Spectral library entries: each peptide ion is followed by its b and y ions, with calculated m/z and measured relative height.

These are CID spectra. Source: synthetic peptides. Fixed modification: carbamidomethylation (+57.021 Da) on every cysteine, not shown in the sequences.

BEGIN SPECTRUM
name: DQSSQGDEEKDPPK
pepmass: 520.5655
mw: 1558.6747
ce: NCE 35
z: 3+
"mz","INTENSITY","Annotation"
"244.093","15","b2"
"331.125","2","b3"
"341.218","60","y3"
"479.230","2","y8^2"
"507.741","4","y9^2"
"546.215","1","b5"
"552.726","2","b10^2"
"571.770","4","y10^2"
"584.340","1","y5"
"603.237","1","b6"
"610.239","70","b11^2"
"615.286","17","y11^2"
"658.766","100","b12^2"
"707.292","1","b13^2"
"976.349","7","b9"
END SPECTRUM

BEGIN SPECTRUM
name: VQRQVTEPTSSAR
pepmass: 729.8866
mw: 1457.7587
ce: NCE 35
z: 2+
"mz","INTENSITY","Annotation"
"228.134","3","b2"
"333.188","2","y3"
"356.709","2","b6^2"
"384.235","13","b3"
"420.220","3","y4"
"424.709","2","y8^2"
"512.294","4","b4"
"521.268","1","y5"
"611.362","7","b5"
"616.323","11","y11^2"
"618.321","100","y6"
"680.352","4","y12^2"
"712.410","30","b6"
"747.363","10","y7"
"841.453","86","b7"
"848.411","31","y8"
"947.479","18","y9"
"1039.553","5","b9"
"1075.538","29","y10"
"1126.585","3","b10"
"1213.617","3","b11"
"1284.654","12","b12"
END SPECTRUM

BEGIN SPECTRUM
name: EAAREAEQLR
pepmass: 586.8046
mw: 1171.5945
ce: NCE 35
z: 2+
"mz","INTENSITY","Annotation"
"175.119","9","y1"
"201.087","2","b2"
"272.124","3","b3"
"288.203","6","y2"
"379.177","1","b7^2"
"416.262","52","y3"
"428.225","10","b4"
"443.207","8","b8^2"
"451.246","7","y7^2"
"486.765","11","y8^2"
"499.749","4","b9^2"
"522.283","100","y9^2"
"545.304","16","y4"
"557.268","28","b5"
"616.341","41","y5"
"628.305","13","b6"
"745.384","39","y6"
"757.348","62","b7"
"885.406","31","b8"
"998.490","38","b9"
END SPECTRUM

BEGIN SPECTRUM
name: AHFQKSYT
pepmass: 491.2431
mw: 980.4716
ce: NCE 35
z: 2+
"mz","INTENSITY","Annotation"
"209.103","73","b2"
"283.129","9","y2"
"306.666","1","b5^2"
"350.182","1","b6^2"
"356.172","28","b3"
"370.161","3","y3"
"431.714","62","b7^2"
"455.725","45","y7^2"
"484.230","13","b4"
"498.256","8","y4"
"612.325","12","b5"
"626.314","20","y5"
"699.357","7","b6"
"773.383","100","y6"
"862.421","9","b7"
END SPECTRUM

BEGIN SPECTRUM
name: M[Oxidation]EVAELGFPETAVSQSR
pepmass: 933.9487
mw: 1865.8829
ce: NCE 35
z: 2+
"mz","INTENSITY","Annotation"
"376.154","5","b3"
"390.210","1","y3"
"447.191","3","b4"
"477.242","11","y4"
"576.310","9","y5"
"647.347","5","y6"
"689.317","11","b6"
"746.339","7","b7"
"748.395","5","y7"
"795.910","1","y15^2"
"877.437","1","y8"
"893.407","43","b8"
"974.490","100","y9"
"1119.503","2","b10"
"1121.559","23","y10"
"1178.580","57","y11"
"1220.550","2","b11"
"1291.588","22","b12"
"1390.656","10","b13"
"1420.707","8","y13"
"1491.744","10","y14"
"1590.812","1","y15"
"1605.746","2","b15"
"1692.779","1","b16"
END SPECTRUM

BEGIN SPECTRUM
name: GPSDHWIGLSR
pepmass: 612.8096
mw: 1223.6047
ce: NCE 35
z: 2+
"mz","INTENSITY","Annotation"
"175.119","1","y1"
"262.151","15","y2"
"340.643","1","b6^2"
"357.140","12","b4"
"375.235","13","y3"
"397.185","1","b7^2"
"425.696","2","b8^2"
"432.257","69","y4"
"434.743","38","y7^2"
"492.257","20","y8^2"
"494.199","36","b5"
"525.754","2","b10^2"
"535.773","15","y9^2"
"545.341","74","y5"
"584.299","22","y10^2"
"680.279","35","b6"
"731.420","100","y6"
"793.363","41","b7"
"850.384","8","b8"
"868.479","49","y7"
"963.468","19","b9"
"983.506","16","y8"
"1050.500","8","b10"
"1070.538","17","y9"
END SPECTRUM